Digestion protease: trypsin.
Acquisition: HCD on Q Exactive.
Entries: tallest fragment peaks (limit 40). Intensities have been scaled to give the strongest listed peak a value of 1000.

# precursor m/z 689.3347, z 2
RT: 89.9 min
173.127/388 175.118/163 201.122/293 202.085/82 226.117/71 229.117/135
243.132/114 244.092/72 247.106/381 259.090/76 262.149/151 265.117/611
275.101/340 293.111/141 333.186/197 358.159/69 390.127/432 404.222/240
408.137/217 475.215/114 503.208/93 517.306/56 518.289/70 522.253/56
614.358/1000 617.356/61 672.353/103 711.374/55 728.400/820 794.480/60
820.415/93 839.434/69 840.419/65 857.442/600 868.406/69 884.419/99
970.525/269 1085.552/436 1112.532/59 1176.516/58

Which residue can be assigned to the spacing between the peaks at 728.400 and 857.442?
Peak-to-peak difference 129.042; matches glutamate (E), residue mass 129.043.

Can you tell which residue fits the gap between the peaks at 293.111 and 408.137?
The gap equals 115.026 and corresponds to aspartate (D), which has a residue mass of 115.027.

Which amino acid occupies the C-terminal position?
R = arginine.

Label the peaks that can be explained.
175.118 y1 +R; 262.149 y2 +S; 333.186 y3 +A; 404.222 y4 +A; 517.306 y5 +L; 614.358 y6 +P; 728.400 y7 +N; 857.442 y8 +E; 970.525 y9 +L; 1085.552 y10 +D; 293.111 b2 +EY; 408.137 b3 +D; 711.374 y7-NH3; 839.434 y8-H2O; 840.419 y8-NH3; 275.101 b2-H2O; 390.127 b3-H2O; 503.208 b4-H2O; 265.117 a2; 201.122 internal DL-CO; 229.117 internal DL; 243.132 internal LE; 244.092 internal EN; 358.159 internal DLE

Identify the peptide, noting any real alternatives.
1) EYDLENPLAASR (99%)

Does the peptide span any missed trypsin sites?
None were missed.